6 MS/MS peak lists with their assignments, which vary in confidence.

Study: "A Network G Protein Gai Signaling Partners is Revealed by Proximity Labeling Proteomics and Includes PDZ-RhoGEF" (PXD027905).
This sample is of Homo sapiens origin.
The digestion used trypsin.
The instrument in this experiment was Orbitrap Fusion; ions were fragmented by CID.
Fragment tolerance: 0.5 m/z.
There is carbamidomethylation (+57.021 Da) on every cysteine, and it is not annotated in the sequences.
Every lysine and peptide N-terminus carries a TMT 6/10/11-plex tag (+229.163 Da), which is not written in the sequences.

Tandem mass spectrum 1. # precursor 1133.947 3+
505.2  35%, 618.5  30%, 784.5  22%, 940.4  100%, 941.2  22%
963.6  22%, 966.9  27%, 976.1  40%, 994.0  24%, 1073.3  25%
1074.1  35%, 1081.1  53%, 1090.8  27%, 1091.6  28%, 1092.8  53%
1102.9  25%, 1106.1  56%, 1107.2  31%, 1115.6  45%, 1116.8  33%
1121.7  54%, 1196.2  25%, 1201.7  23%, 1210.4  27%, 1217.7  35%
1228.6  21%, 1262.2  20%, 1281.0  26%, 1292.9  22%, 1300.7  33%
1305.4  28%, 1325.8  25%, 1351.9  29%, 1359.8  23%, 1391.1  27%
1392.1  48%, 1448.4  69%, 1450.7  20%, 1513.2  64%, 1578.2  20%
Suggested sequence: FSQILSLDFDQ[+0.9840]AGQVASASIQTMLLEK
Conf.: 15%
Not ruled out: FSQILSLDFDQAGQ[+0.9840]VASASIQTMLLEK, 15%; FSQILSLDFDQAGQVASASIQ[+0.9840]TMLLEK, 10%; FSQILSLDFDQAGQVASASIQTMLLEK via the M+1 peak, 10%; something unlisted, 50%
Neutral mass: 3398.819 Da
Fragment annotation, taking the likeliest candidate: 940.4: b_15^2 | 1448.4: b_25^2 | 1513.2: b_26^2 | 1392.1: b_24^2 | 1115.6: b_8-H2O | 976.1: b_16^2 | 505.2: y_2 | 618.5: y_3 | 1091.6: y_7 | 1210.4: b_21-H2O^2 | 966.9: b_16-H2O^2 | 1281.0: b_9 | 994.0: y_17-H2O^2 | 963.6: y_6

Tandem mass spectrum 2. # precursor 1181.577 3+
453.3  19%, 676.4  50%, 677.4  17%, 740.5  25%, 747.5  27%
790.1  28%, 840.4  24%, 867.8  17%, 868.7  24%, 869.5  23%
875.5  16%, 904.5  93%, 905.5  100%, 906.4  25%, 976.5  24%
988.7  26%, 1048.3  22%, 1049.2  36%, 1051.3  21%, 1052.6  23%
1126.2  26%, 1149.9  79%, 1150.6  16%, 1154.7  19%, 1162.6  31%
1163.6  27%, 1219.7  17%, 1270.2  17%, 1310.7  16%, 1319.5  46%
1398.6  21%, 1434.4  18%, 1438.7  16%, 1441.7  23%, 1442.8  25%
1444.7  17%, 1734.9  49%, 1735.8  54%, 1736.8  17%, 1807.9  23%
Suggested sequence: REFQDAPYNEVTGAPAQFEGTEQAPFLGSR via the M+1 peak
Conf.: 85%
Not ruled out: something unlisted, 15%
PTMs: only the fixed ones; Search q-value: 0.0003; Neutral mass: 3541.709 Da (M+1 peak)
Fragment annotation: 905.5: b_5 | 904.5: b_14^2 | 1735.8: y_16+i | 676.4: y_6 | 1734.9: y_16 | 1319.5: y_25^2 | 1162.6: y_11 | 790.1: b_11^2 | 1163.6: y_11+i | 747.5: y_7 | 988.7: b_16^2 | 1126.2: b_18^2 | 740.5: b_10^2 | 906.4: b_5+i | 840.4: b_12^2 | 976.5: b_6 | 1807.9: b_14 | 1052.6: b_17^2 | 1398.6: b_23^2 | 453.3: b_5^2 | 677.4: y_6+i | 867.8: y_16^2 | 1438.7: y_13 | 875.5: y_8

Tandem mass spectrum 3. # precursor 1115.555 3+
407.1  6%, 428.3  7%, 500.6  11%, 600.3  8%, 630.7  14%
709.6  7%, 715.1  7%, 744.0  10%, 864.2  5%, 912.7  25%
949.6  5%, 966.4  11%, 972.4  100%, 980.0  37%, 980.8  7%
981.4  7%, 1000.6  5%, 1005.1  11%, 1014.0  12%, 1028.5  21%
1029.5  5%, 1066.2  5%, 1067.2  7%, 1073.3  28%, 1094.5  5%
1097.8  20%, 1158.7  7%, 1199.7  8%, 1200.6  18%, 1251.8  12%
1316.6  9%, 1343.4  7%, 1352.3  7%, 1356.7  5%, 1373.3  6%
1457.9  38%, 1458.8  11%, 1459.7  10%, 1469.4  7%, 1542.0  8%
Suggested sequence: VVGDREN[+0.9840]GSDNLPSSAGSGDKPLSDPAPF
Conf.: 40%
Not ruled out: something unlisted, 60%
Neutral mass: 3343.643 Da
Fragment annotation: 972.4: b_25^3 | 1457.9: b_25^2 | 1073.3: b_20^2 | 1028.5: b_27^3 | 1200.6: y_9 | 630.7: b_10^2 | 1251.8: b_21^2 | 500.6: b_7^2 | 744.0: b_12^2 | 1542.0: b_27^2 | 600.3: b_4 | 428.3: b_2

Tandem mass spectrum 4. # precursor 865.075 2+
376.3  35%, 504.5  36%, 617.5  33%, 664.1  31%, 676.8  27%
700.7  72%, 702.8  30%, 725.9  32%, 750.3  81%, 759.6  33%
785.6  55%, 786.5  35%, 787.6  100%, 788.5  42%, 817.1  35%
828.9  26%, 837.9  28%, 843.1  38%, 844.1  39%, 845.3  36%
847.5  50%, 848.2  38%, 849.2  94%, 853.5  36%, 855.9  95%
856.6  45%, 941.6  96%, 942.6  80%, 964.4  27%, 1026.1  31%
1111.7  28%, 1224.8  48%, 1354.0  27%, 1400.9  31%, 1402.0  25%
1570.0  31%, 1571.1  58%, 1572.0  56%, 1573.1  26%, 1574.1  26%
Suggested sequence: VTKPVQIQK via the M+1 peak
Conf.: 98%
PTMs: only the fixed ones; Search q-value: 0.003; Neutral mass: 1728.135 Da (M+1 peak)
Fragment annotation: 787.6: b_3 | 941.6: y_6 | 855.9: parent-H2O^2 | 700.7: y_8^2 | 1224.8: b_7 | 788.5: b_3+i | 504.5: y_2 | 376.3: y_1 | 617.5: y_3 | 759.6: a_3 | 1111.7: b_6 | 676.8: b_8^2

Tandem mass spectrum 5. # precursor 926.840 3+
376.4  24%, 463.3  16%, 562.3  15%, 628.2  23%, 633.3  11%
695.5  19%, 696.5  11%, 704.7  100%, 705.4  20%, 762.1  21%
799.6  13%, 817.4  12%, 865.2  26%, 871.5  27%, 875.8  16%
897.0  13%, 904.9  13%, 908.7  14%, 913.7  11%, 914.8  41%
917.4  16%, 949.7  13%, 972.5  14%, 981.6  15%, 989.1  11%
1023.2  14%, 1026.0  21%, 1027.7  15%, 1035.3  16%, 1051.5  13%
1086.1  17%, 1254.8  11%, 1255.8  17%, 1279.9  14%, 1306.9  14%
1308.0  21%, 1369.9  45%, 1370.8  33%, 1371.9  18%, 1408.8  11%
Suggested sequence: VILMLLDNLDPNFQSDQQSK via the M+2 peak
Conf.: 70%
Not ruled out: VILMLLDNLDPN[+0.9840]FQSDQQSK via the M+1 peak, 5%; something unlisted, 25%
Neutral mass: 2777.498 Da (M+2 peak)
Fragment annotation, taking the likeliest candidate: 704.7: y_10^2 | 1369.9: b_10 | 1370.8: b_10+i | 376.4: y_1 | 628.2: b_9^2 | 762.1: y_11^2 | 695.5: y_10-H2O^2 | 875.8: y_13^2 | 463.3: y_2 | 1027.7: b_7 | 799.6: b_5 | 1254.8: b_9

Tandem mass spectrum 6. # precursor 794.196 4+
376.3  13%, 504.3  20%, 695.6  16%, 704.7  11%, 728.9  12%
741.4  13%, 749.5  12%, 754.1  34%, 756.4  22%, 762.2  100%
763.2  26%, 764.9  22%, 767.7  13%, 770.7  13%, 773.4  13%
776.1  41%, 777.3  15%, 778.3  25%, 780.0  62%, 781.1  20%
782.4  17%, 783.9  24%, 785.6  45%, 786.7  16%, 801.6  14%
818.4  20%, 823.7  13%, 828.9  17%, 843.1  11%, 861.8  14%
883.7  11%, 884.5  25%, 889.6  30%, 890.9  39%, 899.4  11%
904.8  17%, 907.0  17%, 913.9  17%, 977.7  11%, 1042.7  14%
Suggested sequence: AATATMPASVVGQRPTIAMVTAINSQK via the M+1 peak
Conf.: 80%
Not ruled out: something unlisted, 20%
Neutral mass: 3172.755 Da (M+1 peak)
Fragment annotation: 785.6: b_14^2 | 889.6: y_6 | 504.3: y_2 | 818.4: y_5 | 1042.7: b_19^2 | 767.7: y_20^3 | 376.3: y_1